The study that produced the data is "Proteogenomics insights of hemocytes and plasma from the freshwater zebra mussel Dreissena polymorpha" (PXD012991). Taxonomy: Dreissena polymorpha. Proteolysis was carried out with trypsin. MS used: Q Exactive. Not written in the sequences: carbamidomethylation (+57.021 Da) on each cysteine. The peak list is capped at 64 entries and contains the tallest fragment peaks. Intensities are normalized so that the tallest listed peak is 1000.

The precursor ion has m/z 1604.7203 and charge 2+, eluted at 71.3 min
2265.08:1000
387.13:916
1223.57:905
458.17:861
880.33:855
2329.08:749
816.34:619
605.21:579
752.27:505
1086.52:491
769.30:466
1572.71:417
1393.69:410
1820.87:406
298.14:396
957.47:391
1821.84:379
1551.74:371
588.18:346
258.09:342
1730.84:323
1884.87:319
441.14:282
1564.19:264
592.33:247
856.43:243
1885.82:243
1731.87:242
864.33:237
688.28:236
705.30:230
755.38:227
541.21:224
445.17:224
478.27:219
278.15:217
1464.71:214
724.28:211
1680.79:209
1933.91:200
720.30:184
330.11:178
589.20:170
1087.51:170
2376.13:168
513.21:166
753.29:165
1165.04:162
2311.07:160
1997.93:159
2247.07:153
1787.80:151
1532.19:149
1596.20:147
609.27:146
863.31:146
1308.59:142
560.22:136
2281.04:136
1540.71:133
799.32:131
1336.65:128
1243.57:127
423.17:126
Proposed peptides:
1. CPESMFQPSFLGM(ox)ESAGIHETTYNSIMK (fairly confident, 90%)
PTMs: oxidation on M13
Calculated monoisotopic mass: 3207.4021 Da
Precursor mass error: +7.5 ppm
Bonds covered: 19 of 27
Protein: Actin (DPMN_146333, A0A9D4F5N1)
Residues: 345-372
Protein's organism: Dreissena polymorpha
Neutral mass: 3207.426 Da
Order not fixed by the main ion series: C1-P2, S4-M5, P8-F10, G12-M13, Y23-N24, S25-I26, M27-K28
Fragment ions:
ion	m/z
y(21)-CH4SO+	2265.08
b(3)+	387.13
y(10)+	1223.57
b(7)+	880.33
y(21)+	2329.08
b(5)+	605.21
b(6)+	752.27
y(9)+	1086.52
precursor-CH4SO++	1572.71
y(12)+	1393.69
y(8)+	957.47
y(14)+	1551.74
b(2)+	258.09
y(17)+	1884.87
y(7)+	856.43
y(6)+	755.38
int(PESM)	445.17
y(4)+	478.27
y(2)+	278.15
y(13)+	1464.71
a(6)+	724.28
y(15)+	1680.79
int(PESMFQ)	720.30
y(21)++	1165.04
y(21)-H2O+	2311.07
y(18)+	1997.93
precursor-NH3++	1596.20
b(7)-NH3+	863.31
y(11)+	1336.65